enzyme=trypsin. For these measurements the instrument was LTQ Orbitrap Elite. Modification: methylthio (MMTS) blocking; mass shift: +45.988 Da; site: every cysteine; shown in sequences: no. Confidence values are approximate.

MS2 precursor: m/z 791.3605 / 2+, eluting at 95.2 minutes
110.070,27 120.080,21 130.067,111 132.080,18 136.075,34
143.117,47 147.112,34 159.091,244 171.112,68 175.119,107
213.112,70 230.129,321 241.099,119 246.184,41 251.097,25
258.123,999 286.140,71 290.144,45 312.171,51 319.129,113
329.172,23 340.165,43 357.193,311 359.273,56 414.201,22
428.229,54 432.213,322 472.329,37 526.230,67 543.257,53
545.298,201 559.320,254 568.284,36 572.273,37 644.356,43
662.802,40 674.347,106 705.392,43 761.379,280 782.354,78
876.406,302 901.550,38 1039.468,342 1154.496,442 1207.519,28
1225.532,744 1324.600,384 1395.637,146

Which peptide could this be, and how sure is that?
WAVADYDSN[Deamidated]GVLDR, probability 0.99

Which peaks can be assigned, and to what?
175.12 y1+ +R
290.14 y2+ +D
559.32 y5+ +GVL
674.35 y6+ +N[Deamidated]
761.38 y7+ +S
876.41 y8+ +D
1039.47 y9+ +Y
1154.50 y10+ +D
1225.53 y11+ +A
1324.60 y12+ +V
662.80 y12++
1395.64 y13+ +A
258.12 b2+ +WA
357.19 b3+ +V
428.23 b4+ +A
543.26 b5+ +D
1207.52 y11-H2O+
230.13 a2+
782.35 precursor-H2O++
143.12 internal-AV-CO
171.11 internal-AV
286.14 internal-VAD
136.08 imm. Y
159.09 imm. W

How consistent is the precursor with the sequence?
Error -2.7 ppm vs. calculated m/z 791.3626.

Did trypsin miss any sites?
No, none.

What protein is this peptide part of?
Reticulocalbin-3 (HPBE_LOCUS7240, A0A183FJM4), residues 110 to 123.